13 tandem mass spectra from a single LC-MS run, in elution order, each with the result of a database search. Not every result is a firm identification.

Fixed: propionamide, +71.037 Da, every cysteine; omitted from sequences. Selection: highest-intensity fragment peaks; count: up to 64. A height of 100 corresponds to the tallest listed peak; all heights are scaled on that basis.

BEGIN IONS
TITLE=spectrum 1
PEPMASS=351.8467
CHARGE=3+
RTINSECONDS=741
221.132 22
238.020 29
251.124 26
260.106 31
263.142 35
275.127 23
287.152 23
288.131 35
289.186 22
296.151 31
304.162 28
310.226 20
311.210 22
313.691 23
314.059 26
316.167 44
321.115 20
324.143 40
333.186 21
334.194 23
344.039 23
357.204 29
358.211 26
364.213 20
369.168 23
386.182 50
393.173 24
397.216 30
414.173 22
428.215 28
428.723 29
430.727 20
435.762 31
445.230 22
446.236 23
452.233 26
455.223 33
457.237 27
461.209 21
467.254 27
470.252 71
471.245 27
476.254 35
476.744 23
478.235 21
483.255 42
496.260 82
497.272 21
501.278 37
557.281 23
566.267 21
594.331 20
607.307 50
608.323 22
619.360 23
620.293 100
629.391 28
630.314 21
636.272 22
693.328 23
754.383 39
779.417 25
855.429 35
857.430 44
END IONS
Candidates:
1. TPTFHHWK: firm, 99%
Modified residues: none; Calculated mass: 1052.5192 Da; Explained intensity: 19%; Organism: Homo sapiens
Peak labels:
333.186	y(2)
470.252	y(3)
607.307	y(4)
304.162	y(4)^2+
754.383	y(5)
855.429	y(6)
428.215	y(6)^2+
476.744	y(7)^2+
316.167	y(2)-NH3
566.267	b(5)-H2O

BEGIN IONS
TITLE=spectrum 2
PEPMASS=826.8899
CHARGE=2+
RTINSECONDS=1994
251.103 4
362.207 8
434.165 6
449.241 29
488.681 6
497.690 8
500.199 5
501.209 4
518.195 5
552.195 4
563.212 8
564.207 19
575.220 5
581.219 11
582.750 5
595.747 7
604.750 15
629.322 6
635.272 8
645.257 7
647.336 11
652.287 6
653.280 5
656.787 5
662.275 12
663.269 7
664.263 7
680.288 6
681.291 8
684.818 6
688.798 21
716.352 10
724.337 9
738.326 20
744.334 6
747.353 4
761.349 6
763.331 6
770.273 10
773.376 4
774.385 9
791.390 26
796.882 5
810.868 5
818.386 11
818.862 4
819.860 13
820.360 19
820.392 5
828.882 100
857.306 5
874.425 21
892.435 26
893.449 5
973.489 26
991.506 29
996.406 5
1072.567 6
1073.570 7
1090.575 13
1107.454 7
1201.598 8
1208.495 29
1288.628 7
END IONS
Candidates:
1. YSNSEVVT[Dehydrated]GSGLDSQK: speculative, 35%
2. YSNSE[Dehydrated]VVTGSGLDSQK: speculative, 25%
3. YSNSEVVTGS[Dehydrated]GLDSQK: speculative, 10%
4. YSNS[Dehydrated]EVVTGSGLDSQK: speculative, 10%
Peak labels (top candidate):
362.207	y(3)
647.336	y(6)
791.390	y(8)
874.425	y(9)
973.489	y(10)
1072.567	y(11)
1201.598	y(12)
1288.628	y(13)
251.103	b(2)
581.219	b(5)
680.288	b(6)
629.322	y(6)-H2O
716.352	y(7)-H2O
773.376	y(8)-H2O
434.165	b(4)-H2O
563.212	b(5)-H2O
662.275	b(6)-H2O
663.269	b(6)-NH3
761.349	b(7)-H2O
818.386	prec-NH3^2+
1073.570	y(11) 13C

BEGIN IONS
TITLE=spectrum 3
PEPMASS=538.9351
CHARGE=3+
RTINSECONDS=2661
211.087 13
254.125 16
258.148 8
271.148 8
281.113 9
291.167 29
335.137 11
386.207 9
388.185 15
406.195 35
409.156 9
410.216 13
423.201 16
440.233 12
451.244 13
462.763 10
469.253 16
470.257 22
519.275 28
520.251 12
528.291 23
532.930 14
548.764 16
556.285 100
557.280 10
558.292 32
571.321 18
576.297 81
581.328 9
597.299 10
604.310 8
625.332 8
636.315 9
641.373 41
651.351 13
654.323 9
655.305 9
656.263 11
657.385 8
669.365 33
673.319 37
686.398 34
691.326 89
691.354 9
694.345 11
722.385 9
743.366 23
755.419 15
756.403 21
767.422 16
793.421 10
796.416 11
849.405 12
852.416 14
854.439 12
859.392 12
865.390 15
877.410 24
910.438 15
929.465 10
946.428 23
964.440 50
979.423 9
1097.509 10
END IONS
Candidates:
1. NRPTSISWD[Dehydrated]GLDSGK: good, 85%
Modified residues: dehydration on D9; Calculated mass: 1613.7798 Da; Explained intensity: 50%; Organism: Homo sapiens
Peak labels:
291.167	y(3)
406.195	y(4)
519.275	y(5)
576.297	y(6)
673.319	y(7)
859.392	y(8)
946.428	y(9)
271.148	b(2)
469.253	b(4)
556.285	b(5)
669.365	b(6)
756.403	b(7)
520.251	b(9)^2+
548.764	b(10)^2+
388.185	y(4)-H2O
558.292	y(6)-H2O
655.305	y(7)-H2O
254.125	b(2)-NH3
451.244	b(4)-H2O
651.351	b(6)-H2O
528.291	a(5)
641.373	a(6)
532.930	prec-H2O^3+

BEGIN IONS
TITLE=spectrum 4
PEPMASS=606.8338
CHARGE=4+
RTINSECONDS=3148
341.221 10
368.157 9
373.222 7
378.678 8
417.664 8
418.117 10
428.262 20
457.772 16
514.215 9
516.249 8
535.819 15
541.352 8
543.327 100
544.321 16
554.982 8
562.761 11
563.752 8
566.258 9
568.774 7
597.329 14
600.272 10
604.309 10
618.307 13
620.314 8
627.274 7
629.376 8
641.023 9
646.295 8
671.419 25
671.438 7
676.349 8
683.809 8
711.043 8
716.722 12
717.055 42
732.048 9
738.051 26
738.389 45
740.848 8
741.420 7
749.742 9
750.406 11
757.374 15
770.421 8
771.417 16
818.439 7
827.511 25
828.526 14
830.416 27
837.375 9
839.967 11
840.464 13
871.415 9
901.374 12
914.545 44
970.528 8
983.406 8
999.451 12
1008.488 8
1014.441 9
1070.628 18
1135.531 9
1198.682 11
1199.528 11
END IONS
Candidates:
1. IVSGM[Oxidation]LEHETIQGVSGVKPTGLR: good, 90%
Modified residues: oxidation on M5; Calculated mass: 2423.2842 Da; Explained intensity: 43%; Organism: Homo sapiens
Peak labels:
543.327	y(5)
671.419	y(6)
827.511	y(8)
914.545	y(9)
457.772	y(9)^2+
1070.628	y(11)
535.819	y(11)^2+
1198.682	y(12)
839.967	y(16)^2+
641.023	y(18)^3+
738.051	y(21)^3+
428.262	y(4)-H2O
368.157	int HET
738.389	y(21)^3+ 13C
840.464	y(16)^2+ 13C

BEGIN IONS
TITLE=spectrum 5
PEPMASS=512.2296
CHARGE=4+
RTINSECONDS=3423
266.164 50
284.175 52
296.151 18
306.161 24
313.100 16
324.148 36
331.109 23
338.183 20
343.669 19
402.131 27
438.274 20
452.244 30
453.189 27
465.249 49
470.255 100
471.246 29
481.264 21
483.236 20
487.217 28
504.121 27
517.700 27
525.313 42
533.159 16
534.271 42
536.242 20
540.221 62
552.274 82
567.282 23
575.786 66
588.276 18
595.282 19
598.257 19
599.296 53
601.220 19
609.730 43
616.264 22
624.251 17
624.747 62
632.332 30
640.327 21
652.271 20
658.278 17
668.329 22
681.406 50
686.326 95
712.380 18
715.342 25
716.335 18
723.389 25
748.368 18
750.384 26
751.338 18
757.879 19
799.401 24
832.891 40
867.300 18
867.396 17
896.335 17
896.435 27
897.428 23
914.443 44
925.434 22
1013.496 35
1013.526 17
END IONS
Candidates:
1. SCCDYS[Dehydrated]LHVDISEWHK: speculative, 35%
2. S[Dehydrated]CCDYSLHVDISEWHK: speculative, 30%
3. SCCD[Dehydrated]YSLHVDISEWHK: speculative, 25%
Organism: Homo sapiens
Peak labels (top candidate):
284.175	y(2)
470.255	y(3)
599.296	y(4)
686.326	y(5)
343.669	y(5)^2+
799.401	y(6)
914.443	y(7)
1013.496	y(8)
575.786	y(9)^2+
632.332	y(10)^2+
748.368	y(12)^2+
896.335	b(7)
624.251	b(10)^2+
266.164	y(2)-H2O
452.244	y(3)-H2O
668.329	y(5)-H2O
896.435	y(7)-H2O
897.428	y(7)-NH3
567.282	y(9)-NH3^2+
533.159	b(4)-H2O
453.189	int EWH
465.249	int LHVD
483.236	int YS[Dehydrated]LH
540.221	int SEWH

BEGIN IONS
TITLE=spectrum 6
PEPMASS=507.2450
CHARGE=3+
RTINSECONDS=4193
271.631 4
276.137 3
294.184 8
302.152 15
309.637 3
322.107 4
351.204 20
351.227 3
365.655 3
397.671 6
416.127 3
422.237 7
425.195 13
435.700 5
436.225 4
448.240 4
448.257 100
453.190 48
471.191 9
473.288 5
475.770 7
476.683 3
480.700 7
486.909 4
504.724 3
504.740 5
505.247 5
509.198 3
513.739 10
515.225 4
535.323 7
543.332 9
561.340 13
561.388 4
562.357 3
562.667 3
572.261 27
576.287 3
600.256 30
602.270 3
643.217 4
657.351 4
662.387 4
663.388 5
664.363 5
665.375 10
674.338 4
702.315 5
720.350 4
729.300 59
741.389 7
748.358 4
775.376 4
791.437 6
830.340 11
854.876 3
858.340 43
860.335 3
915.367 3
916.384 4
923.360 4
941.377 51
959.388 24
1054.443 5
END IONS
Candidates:
1. [Glu->pyro-Glu]-EGFHFEETLPGFK: fair, 70%
Peak labels:
294.184	y(2)
351.204	y(3)
448.257	y(4)
561.340	y(5)
662.387	y(6)
791.437	y(7)
453.190	b(4)
600.256	b(5)
729.300	b(6)
858.340	b(7)
959.388	b(8)
941.377	b(8)-H2O
471.191	b(8)-H2O^2+
425.195	a(4)
572.261	a(5)
302.152	int PGF

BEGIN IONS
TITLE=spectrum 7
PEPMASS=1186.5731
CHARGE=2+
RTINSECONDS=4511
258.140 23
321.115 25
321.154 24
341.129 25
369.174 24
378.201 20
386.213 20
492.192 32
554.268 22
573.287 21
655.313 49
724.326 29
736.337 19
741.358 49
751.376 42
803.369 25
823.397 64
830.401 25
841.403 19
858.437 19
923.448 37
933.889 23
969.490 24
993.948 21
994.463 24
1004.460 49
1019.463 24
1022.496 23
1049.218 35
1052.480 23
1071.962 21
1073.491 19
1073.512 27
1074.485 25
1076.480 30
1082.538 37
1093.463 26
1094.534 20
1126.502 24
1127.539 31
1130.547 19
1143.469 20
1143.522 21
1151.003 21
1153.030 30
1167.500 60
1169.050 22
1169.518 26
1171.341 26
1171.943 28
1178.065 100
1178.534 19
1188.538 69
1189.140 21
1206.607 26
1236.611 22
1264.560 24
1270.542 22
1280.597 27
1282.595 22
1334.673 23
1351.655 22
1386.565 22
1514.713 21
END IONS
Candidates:
1. QVSAGQTSVYALDEN[Deamidated]GNLWYR: tentative, 40%
2. QVSAGQTSVYALDENGN[Deamidated]LWYR: speculative, 15%
Peak labels (top candidate):
751.376	y(5)
923.448	y(7)
1052.480	y(8)
1167.500	y(9)
1280.597	y(10)
1514.713	y(12)
993.948	y(17)^2+
858.437	b(9)
321.154	y(2)-NH3
369.174	b(4)-NH3
554.268	b(6)-NH3
655.313	b(7)-NH3
741.358	b(8)-H2O
841.403	b(9)-NH3
1004.460	b(10)-NH3
1178.065	prec-NH3^2+

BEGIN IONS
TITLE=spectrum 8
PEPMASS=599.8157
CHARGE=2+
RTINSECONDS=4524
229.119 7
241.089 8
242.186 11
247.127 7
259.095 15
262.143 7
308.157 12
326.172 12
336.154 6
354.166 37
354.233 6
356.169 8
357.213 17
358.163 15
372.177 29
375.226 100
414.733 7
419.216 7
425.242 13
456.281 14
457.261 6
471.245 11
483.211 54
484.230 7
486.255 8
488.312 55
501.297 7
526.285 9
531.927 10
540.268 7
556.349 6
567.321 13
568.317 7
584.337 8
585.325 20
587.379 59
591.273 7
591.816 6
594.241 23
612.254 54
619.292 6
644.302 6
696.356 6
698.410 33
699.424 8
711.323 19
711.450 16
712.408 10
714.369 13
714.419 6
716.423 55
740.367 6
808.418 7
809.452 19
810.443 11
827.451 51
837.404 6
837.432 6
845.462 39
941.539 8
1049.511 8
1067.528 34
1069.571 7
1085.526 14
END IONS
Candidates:
1. EELE[Dehydrated]EVIKDI: fair, 75%
2. EELEE[Dehydrated]VIKDI: speculative, 10%
Organism: Homo sapiens
Peak labels (top candidate):
247.127	y(2)
375.226	y(3)
488.312	y(4)
587.379	y(5)
716.423	y(6)
827.451	y(7)
1069.571	y(9)
259.095	b(2)
372.177	b(3)
483.211	b(4)
612.254	b(5)
711.323	b(6)
1067.528	b(9)
229.119	y(2)-H2O
357.213	y(3)-H2O
698.410	y(6)-H2O
809.452	y(7)-H2O
526.285	y(9)-H2O^2+
354.166	b(3)-H2O
594.241	b(5)-H2O
1049.511	b(9)-H2O
242.186	int IK
456.281	int VIKD

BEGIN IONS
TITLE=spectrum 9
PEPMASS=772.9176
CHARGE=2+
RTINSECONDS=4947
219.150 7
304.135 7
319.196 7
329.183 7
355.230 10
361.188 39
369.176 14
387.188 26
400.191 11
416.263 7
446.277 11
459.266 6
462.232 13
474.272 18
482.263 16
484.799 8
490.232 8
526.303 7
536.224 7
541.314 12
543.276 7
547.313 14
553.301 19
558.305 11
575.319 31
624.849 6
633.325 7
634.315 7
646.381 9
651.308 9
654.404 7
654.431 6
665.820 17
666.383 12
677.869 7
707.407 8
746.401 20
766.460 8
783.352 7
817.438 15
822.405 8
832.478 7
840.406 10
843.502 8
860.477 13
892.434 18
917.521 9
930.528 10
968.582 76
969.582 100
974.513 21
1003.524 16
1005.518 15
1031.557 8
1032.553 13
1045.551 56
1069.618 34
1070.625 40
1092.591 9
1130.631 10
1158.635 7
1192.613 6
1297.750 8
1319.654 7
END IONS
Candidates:
1. GVETIANDVVS[Formyl]LATK: fair, 65%
2. GVETIANDVVSLAT[Formyl]K: speculative, 20%
Organism: Homo sapiens
Peak labels (top candidate):
319.196	y(3)
547.313	y(5)
646.381	y(6)
860.477	y(8)
974.513	y(9)
1045.551	y(10)
1158.635	y(11)
387.188	b(4)
369.176	b(4)-H2O
482.263	b(5)-H2O
553.301	b(6)-H2O
783.352	b(8)-NH3

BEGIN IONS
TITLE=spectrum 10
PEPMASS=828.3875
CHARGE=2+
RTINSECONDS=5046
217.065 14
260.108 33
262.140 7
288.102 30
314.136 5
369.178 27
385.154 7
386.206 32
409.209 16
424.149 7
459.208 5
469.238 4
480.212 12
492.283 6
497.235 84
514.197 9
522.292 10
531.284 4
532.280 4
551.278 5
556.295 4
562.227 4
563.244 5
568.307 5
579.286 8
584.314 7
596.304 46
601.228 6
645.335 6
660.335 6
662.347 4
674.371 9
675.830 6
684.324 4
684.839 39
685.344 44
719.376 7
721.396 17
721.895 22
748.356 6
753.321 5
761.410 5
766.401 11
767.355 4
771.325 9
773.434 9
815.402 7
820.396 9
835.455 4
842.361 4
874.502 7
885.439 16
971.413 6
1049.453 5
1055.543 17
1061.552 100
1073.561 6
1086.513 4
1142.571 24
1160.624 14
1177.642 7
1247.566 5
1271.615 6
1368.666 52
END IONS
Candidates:
1. [Formyl]-MGAPESGLAEYLFDK: fair, 80%
Peak labels:
262.140	y(2)
409.209	y(3)
522.292	y(4)
885.439	y(7)
1055.543	y(9)
1142.571	y(10)
1271.615	y(11)
1368.666	y(12)
684.839	y(12)^2+
217.065	b(2)
288.102	b(3)
385.154	b(4)
514.197	b(5)
601.228	b(6)
771.325	b(8)
971.413	b(10)
1247.566	b(12)
675.830	y(12)-H2O^2+
753.321	b(8)-H2O
260.108	a(3)
314.136	int PES
685.344	y(12)^2+ 13C

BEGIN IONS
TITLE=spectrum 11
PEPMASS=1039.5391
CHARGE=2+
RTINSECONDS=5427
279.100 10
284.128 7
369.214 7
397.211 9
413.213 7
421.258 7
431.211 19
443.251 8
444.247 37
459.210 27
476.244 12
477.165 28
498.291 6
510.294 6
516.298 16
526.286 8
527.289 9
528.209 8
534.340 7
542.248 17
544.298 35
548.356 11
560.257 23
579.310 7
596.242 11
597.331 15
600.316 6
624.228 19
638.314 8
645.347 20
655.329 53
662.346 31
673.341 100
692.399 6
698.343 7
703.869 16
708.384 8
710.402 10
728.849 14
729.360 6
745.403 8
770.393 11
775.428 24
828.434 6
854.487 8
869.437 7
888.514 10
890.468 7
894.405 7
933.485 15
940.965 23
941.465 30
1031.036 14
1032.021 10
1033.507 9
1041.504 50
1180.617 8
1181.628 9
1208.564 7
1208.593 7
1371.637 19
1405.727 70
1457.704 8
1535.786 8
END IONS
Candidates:
1. TLTDLEPGAEYIISVTAER: firm, 99%
Modified residues: none; Calculated mass: 2077.0579 Da; Explained intensity: 44%; Organism: Homo sapiens
Peak labels:
476.244	y(4)
662.346	y(6)
775.428	y(7)
888.514	y(8)
526.286	y(9)^2+
1180.617	y(10)
1405.727	y(13)
431.211	b(4)
544.298	b(5)
673.341	b(6)
770.393	b(7)
655.329	b(6)-H2O
516.298	a(5)
645.347	a(6)
443.251	int LTDL
459.210	int TDLE
1181.628	y(10) 13C

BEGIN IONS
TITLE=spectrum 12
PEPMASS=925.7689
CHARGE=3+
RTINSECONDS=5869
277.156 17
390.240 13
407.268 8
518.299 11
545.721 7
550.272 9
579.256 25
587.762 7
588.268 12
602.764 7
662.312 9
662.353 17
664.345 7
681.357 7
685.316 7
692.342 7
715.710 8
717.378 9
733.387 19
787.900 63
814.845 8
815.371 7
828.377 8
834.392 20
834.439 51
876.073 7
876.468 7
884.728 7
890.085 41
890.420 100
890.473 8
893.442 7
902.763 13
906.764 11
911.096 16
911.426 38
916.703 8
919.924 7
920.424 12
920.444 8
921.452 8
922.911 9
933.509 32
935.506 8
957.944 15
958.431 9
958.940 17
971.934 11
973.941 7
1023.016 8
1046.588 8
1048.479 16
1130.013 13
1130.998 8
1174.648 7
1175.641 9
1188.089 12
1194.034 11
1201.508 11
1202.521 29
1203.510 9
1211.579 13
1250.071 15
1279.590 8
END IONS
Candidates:
1. YLLQYQEPIPCEQLVTALCDIK with an iron(III) ion in place of three protons (+52.911 Da); the site is not settled: good, 90%
Organism: Homo sapiens
Peak labels:
662.353	y(5)
733.387	y(6)
834.439	y(7)
933.509	y(8)
1046.588	y(9)
1174.648	y(10)
787.900	y(13)^2+
1250.071	y(20)^2+
277.156	b(2)
390.240	b(3)
518.299	b(4)
681.357	b(5)
1201.508	b(9)
664.345	b(5)-NH3
1175.641	y(10) 13C

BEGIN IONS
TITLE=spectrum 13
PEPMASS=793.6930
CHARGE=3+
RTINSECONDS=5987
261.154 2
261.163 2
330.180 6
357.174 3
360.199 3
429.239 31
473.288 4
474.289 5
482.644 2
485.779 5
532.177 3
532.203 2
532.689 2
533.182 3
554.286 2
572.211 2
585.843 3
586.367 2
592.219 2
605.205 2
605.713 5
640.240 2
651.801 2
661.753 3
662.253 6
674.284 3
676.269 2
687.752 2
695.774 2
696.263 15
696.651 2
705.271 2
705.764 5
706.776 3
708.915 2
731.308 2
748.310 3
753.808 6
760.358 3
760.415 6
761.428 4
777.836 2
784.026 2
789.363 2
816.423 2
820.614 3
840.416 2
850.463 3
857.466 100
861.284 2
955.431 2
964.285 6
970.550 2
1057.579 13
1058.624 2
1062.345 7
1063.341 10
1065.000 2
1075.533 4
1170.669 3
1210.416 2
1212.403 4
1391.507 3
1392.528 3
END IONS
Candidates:
1. GM[Oxidation]YGIENEVFLSLPCILNAR with an iron(III) ion in place of three protons (+52.911 Da); the site is not settled: good, 90%
Organism: Homo sapiens
Peak labels:
360.199	y(3)
473.288	y(4)
586.367	y(5)
760.415	y(6)
857.466	y(7)
429.239	y(7)^2+
970.550	y(8)
485.779	y(8)^2+
1057.579	y(9)
1170.669	y(10)
585.843	y(10)^2+
708.915	y(12)^2+
1062.345	b(9)
1391.507	b(12)-H2O

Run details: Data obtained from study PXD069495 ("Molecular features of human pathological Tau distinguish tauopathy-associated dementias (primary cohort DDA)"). The sample derives from Homo sapiens. Pathological Tau was isolated from post-mortem brains of people with different tauopathies (Alzheimer disease, familial AD, chronic traumatic encephalopathy, corticobasal degeneration, Pick's disease, progressive supranuclear palsy, dementia with Lewy bodies) and healthy controls to map disease-specific post-translational modifications. This subset holds data-dependent acquisition runs of sarkosyl-insoluble Tau fractions from Alzheimer disease and chronic traumatic encephalopathy cases. The sample: material: cerebral cortex; clinical group: chronic traumatic encephalopathy; extract: sarkosyl-insoluble fraction. Proteolytic enzyme: trypsin. Source instrument: timsTOF Pro.